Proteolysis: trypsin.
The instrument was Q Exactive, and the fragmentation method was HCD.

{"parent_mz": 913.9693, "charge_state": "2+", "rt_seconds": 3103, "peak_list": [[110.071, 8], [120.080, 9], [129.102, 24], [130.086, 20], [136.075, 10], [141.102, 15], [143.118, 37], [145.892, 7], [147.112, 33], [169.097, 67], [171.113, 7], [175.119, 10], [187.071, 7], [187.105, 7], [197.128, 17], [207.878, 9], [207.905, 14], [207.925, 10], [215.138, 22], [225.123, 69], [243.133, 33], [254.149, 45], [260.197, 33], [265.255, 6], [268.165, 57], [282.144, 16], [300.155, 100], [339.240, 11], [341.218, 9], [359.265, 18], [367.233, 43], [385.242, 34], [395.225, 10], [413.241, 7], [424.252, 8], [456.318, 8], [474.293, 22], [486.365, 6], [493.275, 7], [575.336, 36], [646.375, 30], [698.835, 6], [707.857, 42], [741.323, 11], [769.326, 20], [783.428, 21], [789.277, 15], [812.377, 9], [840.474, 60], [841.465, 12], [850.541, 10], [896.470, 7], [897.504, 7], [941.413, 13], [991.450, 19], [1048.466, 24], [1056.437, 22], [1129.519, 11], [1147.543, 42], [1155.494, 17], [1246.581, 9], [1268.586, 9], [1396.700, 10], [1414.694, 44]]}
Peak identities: 110.071 Imm-H; 129.102 y1-H2O; 130.086 y1-NH3; 141.102 int(PA-CO); 143.118 int(LG-CO); 147.112 y1; 169.097 int(PA); 171.113 int(LG); 215.138 a2; 225.123 b2-H2O; 243.133 b2; 260.197 y2; 268.165 int(GIP); 282.144 b3-H2O; 300.155 b3; 359.265 y3; 367.233 int(PAVV); 385.242 a4; 395.225 b4-H2O; 413.241 b4; 424.252 int(PAVVG); 474.293 y4; 575.336 y5; 646.375 y6; 707.857 y14++; 783.428 y7; 991.450 y9; 1048.466 y10; 1129.519 y11-H2O; 1147.543 y11; 1396.700 y14-H2O; 1414.694 y14
Putative peptide: ELGIPAVVGC(+47.98)GHATDVLK (highly likely, 85%)
Chemical formula: C78H131N21O27S
Precursor error: -0.2 ppm
Explained intensity: 70%
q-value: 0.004